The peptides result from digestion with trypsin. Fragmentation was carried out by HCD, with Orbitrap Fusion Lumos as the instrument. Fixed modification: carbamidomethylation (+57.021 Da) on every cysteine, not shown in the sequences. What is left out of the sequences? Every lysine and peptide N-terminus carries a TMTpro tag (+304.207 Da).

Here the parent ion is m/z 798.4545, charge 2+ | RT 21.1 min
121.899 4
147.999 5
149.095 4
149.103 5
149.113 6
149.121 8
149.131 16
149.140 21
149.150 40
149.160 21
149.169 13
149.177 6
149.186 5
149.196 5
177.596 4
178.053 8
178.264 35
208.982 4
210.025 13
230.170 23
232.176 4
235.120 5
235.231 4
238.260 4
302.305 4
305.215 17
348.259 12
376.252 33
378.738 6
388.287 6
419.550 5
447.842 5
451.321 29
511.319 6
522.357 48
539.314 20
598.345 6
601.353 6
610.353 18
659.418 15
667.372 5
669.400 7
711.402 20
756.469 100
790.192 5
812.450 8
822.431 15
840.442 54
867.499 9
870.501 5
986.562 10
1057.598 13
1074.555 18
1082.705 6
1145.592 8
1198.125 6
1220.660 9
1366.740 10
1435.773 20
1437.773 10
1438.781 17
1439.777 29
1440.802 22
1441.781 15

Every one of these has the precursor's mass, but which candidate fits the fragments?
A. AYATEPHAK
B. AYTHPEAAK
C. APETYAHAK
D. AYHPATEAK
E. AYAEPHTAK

AYATEPHAK, candidate A.

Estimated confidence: 99%
Peak assignments: y1 = 451.32, y2 = 522.36, y3 = 659.42, y4 = 756.47, y4^2+ = 378.74, y6 = 986.56, y7 = 1057.60, y8 = 1220.66, b1 = 376.25, b2 = 539.31, b3 = 610.35, b4 = 711.40, b5 = 840.44, b7 = 1074.56, b8 = 1145.59, y5-18 = 867.50, b5-18 = 822.43, a1 = 348.26, a2 = 511.32, a5 = 812.45, internal PH = 235.12, whole tag = 305.22